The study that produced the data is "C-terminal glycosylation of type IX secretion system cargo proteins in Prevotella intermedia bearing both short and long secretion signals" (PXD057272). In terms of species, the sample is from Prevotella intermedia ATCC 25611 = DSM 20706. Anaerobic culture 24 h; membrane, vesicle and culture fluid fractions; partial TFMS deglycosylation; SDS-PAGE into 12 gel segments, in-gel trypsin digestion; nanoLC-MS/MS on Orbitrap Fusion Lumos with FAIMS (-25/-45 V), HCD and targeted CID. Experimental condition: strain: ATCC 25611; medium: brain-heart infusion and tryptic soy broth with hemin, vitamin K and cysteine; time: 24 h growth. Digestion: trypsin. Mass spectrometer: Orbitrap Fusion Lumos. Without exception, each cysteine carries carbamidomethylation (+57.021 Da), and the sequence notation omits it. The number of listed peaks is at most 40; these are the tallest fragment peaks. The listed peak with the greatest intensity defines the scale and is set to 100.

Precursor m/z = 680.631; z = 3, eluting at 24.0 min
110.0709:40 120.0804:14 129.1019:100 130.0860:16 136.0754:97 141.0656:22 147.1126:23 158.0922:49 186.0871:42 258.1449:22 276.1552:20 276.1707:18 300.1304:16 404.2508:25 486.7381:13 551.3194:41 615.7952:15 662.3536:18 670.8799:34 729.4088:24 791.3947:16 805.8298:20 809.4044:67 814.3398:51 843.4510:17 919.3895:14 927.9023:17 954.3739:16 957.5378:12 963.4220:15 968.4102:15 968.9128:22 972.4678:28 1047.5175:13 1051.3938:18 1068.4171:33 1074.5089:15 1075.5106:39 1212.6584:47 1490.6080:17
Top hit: NANIHECDNYEEFKEK, secure
Modifications: only the fixed ones | Molecular formula: C86H126N24O32S | Monoisotopic mass: 2038.8691 Da | Bonds covered: 12 of 15 | Protein match: Proline--tRNA ligase (proS, A0A2M8M3A4) | Location: 418-433 | Precursor neutral mass: 2038.871 Da | Residues the ladder does not order: E6-D8
Ions assigned: 129.1019 [y1-H2O]; 136.0754 [immonium Y]; 809.4044 [y6]; 814.3398 [y12^2+]; 158.0922 [a2]; 186.0871 [b2]; 551.3194 [y4]; 110.0709 [immonium H]; 1068.4171 [b9]; 972.4678 [y7]; 404.2508 [y3]; 147.1126 [y1]; 258.1449 [y2-H2O]; 276.1552 [y2]; 805.8298 [y12-NH3^2+]; 276.1707 [int(FK)]; 662.3536 [y5-H2O]; 1051.3938 [b9-NH3]; 927.9023 [y14^2+]; 1490.6080 [y11]; 954.3739 [b8]; 300.1304 [b3]; 791.3947 [y6-H2O]; 130.0860 [y1-NH3]; 963.4220 [y15^2+]; 120.0804 [immonium F]; 919.3895 [y14-NH3^2+]; 486.7381 [y7^2+]